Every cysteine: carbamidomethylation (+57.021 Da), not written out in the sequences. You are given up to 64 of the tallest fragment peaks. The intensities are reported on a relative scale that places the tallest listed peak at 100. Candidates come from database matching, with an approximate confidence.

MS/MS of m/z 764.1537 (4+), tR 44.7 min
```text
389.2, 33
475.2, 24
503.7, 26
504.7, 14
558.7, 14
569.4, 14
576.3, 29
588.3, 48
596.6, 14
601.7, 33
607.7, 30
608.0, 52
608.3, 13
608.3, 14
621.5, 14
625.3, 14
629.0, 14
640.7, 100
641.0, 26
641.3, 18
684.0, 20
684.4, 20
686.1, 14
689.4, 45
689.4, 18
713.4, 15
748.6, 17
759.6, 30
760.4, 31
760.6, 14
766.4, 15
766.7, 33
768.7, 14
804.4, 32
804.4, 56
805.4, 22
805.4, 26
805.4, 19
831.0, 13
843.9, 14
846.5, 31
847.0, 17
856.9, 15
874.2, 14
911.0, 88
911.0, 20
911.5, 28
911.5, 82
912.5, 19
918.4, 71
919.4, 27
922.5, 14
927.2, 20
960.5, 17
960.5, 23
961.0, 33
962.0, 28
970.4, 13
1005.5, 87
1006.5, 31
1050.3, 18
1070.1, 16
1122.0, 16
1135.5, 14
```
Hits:
1. M[+15.9949]QIFVKTLTGKTITLEVESNDTIDNVK	0.90
Precursor error: -4.8 ppm
Matched intensity: 44%
Backbone bonds with an ion: 11 of 26
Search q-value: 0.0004
Measured neutral mass: 3052.586 Da
Residues the ladder does not order: M1-I3, F4-G10, K11-L15, D24-K27
Assigned peaks: 389.2 b3; 475.2 y4; 588.3 y5; 608.0 b16³⁺; 640.7 y17³⁺ or b17³⁺; 689.4 y6; 759.6 prec-H2O⁴⁺; 804.4 y7; 805.4 y7+i; 847.0 b15²⁺; 911.0 b16²⁺; 918.4 y8; 919.4 y8+i; 961.0 b17²⁺; 1005.5 y9; 1006.5 y9+i; 1135.5 b10

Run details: Source organism: Euglena gracilis. Sample details: strain: NIES-48; material: cells; treatment: aerobic; medium: nitrogen-free modified Cramer-Myers medium pH 3.5; extract: K-epsilon-GG ubiquitin remnant peptide enrichment; method: timsTOF HT, 60 min gradient, DDA. Protease used: trypsin. Fragment tolerance: 0.5 m/z.